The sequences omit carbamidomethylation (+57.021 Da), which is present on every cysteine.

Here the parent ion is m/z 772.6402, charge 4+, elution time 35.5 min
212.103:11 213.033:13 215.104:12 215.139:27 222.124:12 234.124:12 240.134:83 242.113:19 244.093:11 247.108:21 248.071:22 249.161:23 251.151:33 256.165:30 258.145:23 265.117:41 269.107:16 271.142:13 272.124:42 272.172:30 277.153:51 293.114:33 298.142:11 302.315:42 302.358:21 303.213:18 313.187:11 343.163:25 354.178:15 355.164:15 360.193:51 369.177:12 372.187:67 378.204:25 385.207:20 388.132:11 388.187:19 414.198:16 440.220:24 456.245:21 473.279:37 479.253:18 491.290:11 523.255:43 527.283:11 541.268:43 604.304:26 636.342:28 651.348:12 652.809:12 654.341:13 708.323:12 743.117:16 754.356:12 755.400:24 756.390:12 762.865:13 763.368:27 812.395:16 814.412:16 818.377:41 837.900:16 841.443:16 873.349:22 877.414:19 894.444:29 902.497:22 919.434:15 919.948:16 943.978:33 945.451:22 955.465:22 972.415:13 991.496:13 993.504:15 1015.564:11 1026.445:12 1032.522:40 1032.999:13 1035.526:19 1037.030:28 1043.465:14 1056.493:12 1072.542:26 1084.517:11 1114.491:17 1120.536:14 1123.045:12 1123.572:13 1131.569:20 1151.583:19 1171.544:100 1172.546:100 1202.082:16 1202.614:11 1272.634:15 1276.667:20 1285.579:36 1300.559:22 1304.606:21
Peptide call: ALAEAAGTTGTASVVLLQEPSKDASDGEDRK, high, 99%
Elemental formula: C128H215N37O51
Monoisotopic mass: 3086.5368 Da
Precursor mass error: -1.6 ppm
Intensity explained: 18%
Cleavages seen: 17 of 30
From protein: H/ACA ribonucleoprotein complex subunit 2 (QR46_0865, A0A132NYK4)
Position in protein: 95-125
Annotated peaks: 256.165: b3, 303.213: y2, 385.207: b4, 456.245: b5, 527.283: b6, 604.304: y5, 652.809: y12 2+, 708.323: y13-H2O 2+, 837.900: y15 2+, 877.414: y8, 894.444: y16 2+, 943.978: y17 2+, 993.504: y18 2+, 1037.030: y19 2+, 1072.542: y20 2+, 1084.517: b13-H2O, 1120.536: y10, 1151.583: y22 2+, 1202.082: y23 2+, 1272.634: y25-NH3 2+, 1304.606: y12
Another precursor seems to contribute: SCSATVSPILGEAAVCSPCGHR/3 at m/z 772.69, with 248.071: b2, 873.349: y7, 972.415: y8, 1114.491: y10, 1300.559: y12

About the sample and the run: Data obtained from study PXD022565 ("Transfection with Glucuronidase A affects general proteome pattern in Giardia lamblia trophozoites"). Sampled organism(s): Giardia duodenalis assemblage B. Sample conditions: strain: WBC6; material: trophozoites; genotype: wild type (untransfected); medium: modified TYI-S-33. Proteolysis: trypsin. Data were collected with HCD fragmentation on Q Exactive HF.